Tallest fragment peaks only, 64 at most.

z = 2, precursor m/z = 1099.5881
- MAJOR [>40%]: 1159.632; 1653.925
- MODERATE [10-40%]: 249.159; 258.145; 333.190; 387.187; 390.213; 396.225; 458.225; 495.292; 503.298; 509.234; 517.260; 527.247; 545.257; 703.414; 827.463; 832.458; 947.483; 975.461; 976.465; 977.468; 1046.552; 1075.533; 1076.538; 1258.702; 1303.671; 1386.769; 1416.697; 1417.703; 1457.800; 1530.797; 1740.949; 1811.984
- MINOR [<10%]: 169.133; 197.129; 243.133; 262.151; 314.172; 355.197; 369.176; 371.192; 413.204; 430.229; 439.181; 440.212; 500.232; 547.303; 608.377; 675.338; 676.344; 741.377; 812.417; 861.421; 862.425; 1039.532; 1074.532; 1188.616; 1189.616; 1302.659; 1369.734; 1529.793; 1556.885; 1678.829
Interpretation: SGLEASPVAQVLVDESLLGWK (confident)
Theoretical neutral mass: 2197.1630 Da
Error: -0.6 ppm
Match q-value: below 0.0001
From protein: Carbamoyl phosphate synthase large chain (carB, A1B380)
Protein positions: 207-227
Stretches of unproven order: S1-L3, P7-V8, S16-L17, W20-K21
Labelled peaks: 169.13 is int PV-28; 197.13 is int PV; 243.13 is int LE; 258.15 is b3; 314.17 is int LEA; 333.19 is y2; 355.20 is int ASPV; 369.18 is b4-18; 371.19 is int GLEA; 387.19 is b4; 390.21 is y3; 396.23 is int PVAQ; 430.23 is a5; 440.21 is b5-18; 458.23 is b5; 495.29 is int PVAQV; 503.30 is y4; 517.26 is a6; 527.25 is b6-18; 545.26 is b6; 608.38 is int PVAQVL; 703.41 is y6; 741.38 is b8; 812.42 is b9; 827.46 is y15^2; 832.46 is y7; 947.48 is y8; 1039.53 is b11; 1046.55 is y9; 1159.63 is y10; 1258.70 is y11; 1369.73 is y12-17; 1386.77 is y12; 1457.80 is y13; 1653.93 is y15; 1740.95 is y16; 1811.98 is y17
Further peaks fit a co-eluting peptide: YLENFLNNLVNWENVASR [z=2] - 262.15 is y2; 675.34 is y6; 861.42 is y7; 975.46 is y8; 1074.53 is y9

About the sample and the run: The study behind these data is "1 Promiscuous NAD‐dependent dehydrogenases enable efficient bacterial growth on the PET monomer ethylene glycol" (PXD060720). The sample material stems from Paracoccus denitrificans SD1. Experimental condition: material: cells. The sample was digested using trypsin. The peptide ions were fragmented by HCD; the mass spectrometer was Orbitrap Exploris 480.